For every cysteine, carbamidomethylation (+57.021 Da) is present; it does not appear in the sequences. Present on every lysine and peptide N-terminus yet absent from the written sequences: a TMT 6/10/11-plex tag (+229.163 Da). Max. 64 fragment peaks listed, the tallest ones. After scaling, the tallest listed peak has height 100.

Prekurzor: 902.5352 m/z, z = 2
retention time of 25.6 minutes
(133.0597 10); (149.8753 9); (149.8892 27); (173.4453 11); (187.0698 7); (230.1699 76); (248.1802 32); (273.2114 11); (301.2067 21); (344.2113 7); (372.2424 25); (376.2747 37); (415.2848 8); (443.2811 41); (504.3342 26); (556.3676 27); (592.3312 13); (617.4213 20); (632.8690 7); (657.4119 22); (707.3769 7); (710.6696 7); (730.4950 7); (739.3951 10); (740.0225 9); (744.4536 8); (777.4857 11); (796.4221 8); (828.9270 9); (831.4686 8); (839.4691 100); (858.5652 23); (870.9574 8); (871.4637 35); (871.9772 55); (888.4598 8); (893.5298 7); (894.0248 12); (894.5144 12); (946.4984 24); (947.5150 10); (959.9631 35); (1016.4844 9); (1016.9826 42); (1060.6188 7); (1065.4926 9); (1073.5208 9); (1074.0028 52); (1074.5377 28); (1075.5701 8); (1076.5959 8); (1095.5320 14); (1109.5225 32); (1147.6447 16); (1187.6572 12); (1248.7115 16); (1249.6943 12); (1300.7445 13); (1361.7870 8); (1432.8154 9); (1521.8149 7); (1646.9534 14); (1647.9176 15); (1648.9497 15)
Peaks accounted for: [(230.1699, "cleaved tag"), (273.2114, "a1"), (301.2067, "b1"), (372.2424, "b2"), (376.2747, "y1"), (415.2848, "a3"), (443.2811, "b3"), (504.3342, "y2"), (556.3676, "b4"), (617.4213, "y3"), (657.4119, "b5"), (730.4950, "y4"), (744.4536, "b6"), (831.4686, "b7"), (858.5652, "y5"), (893.5298, "precursor-H2O++"), (894.0248, "precursor-NH3++"), (946.4984, "b8"), (1060.6188, "y7"), (1147.6447, "y8"), (1187.6572, "b10"), (1248.7115, "y9"), (1300.7445, "b11"), (1361.7870, "y10"), (1432.8154, "y11")]
Best hit: AAALTSSDQLLQK
How sure: 99%
Chemical formula: C73[13C]8H140N18[15N]2O25; Precursor error: +2.8 ppm; Explained intensity: 40%; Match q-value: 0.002; Measured neutral mass: 1803.056 Da; Peptide ends: one end was not made by the enzyme

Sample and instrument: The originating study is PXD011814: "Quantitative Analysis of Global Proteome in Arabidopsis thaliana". In terms of species, the sample is from Arabidopsis thaliana. Sample details: material: seedling. The proteins were cleaved with trypsin. How were the spectra acquired? On Q Exactive, using HCD.